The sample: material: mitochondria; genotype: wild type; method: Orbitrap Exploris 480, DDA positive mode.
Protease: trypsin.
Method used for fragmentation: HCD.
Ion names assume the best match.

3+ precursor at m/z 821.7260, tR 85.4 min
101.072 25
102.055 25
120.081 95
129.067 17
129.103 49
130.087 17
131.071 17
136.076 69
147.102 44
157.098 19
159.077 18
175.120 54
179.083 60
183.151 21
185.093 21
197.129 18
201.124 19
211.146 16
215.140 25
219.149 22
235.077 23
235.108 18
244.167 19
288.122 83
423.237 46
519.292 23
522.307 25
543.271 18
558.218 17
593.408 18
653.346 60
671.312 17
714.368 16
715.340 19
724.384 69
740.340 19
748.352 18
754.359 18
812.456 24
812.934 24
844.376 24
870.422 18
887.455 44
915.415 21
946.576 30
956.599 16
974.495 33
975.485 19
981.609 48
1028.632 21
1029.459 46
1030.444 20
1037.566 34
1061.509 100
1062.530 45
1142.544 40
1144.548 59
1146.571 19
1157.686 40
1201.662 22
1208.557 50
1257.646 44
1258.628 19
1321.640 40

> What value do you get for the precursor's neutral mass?
From (m/z − 1.00728) × 3 we get 2462.156 Da.

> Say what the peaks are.
- int. AG-CO, 101.072
- immonium E, 102.055
- immonium F, 120.081
- int. AG, 129.067
- immonium Y, 136.076
- b2, 159.077
- y1, 175.120
- int. M[+15.9949]S, 235.077
- int. YA, 235.108
- b3, 288.122
- y3, 423.237
- y4, 522.307
- y5, 653.346
- b8, 715.340
- y6, 724.384
- b9, 844.376
- y7-NH3, 870.422
- y7, 887.455
- b10, 915.415
- y8, 974.495
- b11, 1029.459
- y9, 1061.509
- b12, 1142.544
- y21-NH3 2+, 1144.548
- y10, 1208.557
- y11-CH4SO, 1257.646
- y11, 1321.640

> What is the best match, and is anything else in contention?
TGEIAAGDEANILM[+15.9949]SSYAMVFTR - 99%